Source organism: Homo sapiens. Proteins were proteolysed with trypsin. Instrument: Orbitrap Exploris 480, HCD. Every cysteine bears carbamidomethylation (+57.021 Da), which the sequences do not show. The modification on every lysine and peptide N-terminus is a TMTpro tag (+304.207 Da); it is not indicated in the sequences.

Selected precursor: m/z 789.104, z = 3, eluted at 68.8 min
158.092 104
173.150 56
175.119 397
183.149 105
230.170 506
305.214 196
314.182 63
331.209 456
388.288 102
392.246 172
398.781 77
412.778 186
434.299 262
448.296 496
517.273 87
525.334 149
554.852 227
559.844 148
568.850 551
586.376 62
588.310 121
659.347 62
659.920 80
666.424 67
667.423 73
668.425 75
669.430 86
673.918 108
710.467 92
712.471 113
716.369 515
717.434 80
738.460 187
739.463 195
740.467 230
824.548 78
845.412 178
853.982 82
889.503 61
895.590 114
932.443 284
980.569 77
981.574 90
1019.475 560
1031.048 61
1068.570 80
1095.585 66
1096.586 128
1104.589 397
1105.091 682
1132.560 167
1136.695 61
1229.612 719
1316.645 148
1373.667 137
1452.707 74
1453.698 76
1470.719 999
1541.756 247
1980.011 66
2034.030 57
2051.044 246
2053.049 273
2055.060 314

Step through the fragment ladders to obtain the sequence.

The precursor at m/z 789.104 with charge 3+ has a neutral mass of 2364.290 Da.

With water plus a proton (19.018) as the starting point, the y ladder from the C-terminus reads:
y1 175.119: +156.101 = R
y? 331.209: +156.090 = a gap, perhaps R, or G + V
y? 517.273: +186.064 = a gap, perhaps W, or A + D, or E + G
y? 588.310: +71.037 = A
y? 659.347: +71.037 = A
y? 716.369: +57.022 = G
y? 845.412: +129.043 = E
y? 932.443: +87.031 = S
y? 1019.475: +87.032 = S
y? 1132.560: +113.085 = L/I
y? 1229.612: +97.052 = P
y? 1316.645: +87.033 = S
y? 1373.667: +57.022 = G
y? 1470.719: +97.052 = P
y? 1541.756: +71.037 = A
Final y -> MH+: 823.54 = a gap, perhaps K(+304.21) + S, after taking off the terminal +304.21

Series: b; read from: N-terminus; start: a proton (1.007):
b1 392.246: +391.239 = S with the terminal +304.21
b2 824.548: +432.302 = K(+304.21)
b3 895.590: +71.042 = A
b? 1136.695: +241.105 = residues not identified by this step

The steps fix SKAPGSPLSSEGAA<gap 186.064><gap 156.090>R, where a mass stands for residues that they leave open. Each L may be isoleucine.

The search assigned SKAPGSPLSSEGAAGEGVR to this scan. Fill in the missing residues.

186.064: GE, 186.064 by calculation
156.090: GV, 156.090 by calculation
Whole peptide: calculated 2364.289 Da, measured 2364.290.

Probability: 0.99
Fragment matches: 158.092 -> y1-NH3, 175.119 -> y1, 305.214 -> whole tag, 314.182 -> y3-NH3, 331.209 -> y3, 392.246 -> b1, 412.778 -> b2^2, 448.296 -> b3^2, 517.273 -> y5, 525.334 -> b5^2, 559.844 -> b6-H2O^2, 568.850 -> b6^2, 588.310 -> y6, 659.347 -> y7, 673.918 -> b8^2, 716.369 -> y8, 717.434 -> b9^2, 824.548 -> b2, 845.412 -> y9, 853.982 -> b12^2, 889.503 -> b13^2, 895.590 -> b3, 932.443 -> y10, 1019.475 -> y11, 1132.560 -> y12, 1136.695 -> b6, 1229.612 -> y13, 1316.645 -> y14, 1373.667 -> y15, 1452.707 -> y16-H2O, 1453.698 -> y16-NH3, 1470.719 -> y16, 1541.756 -> y17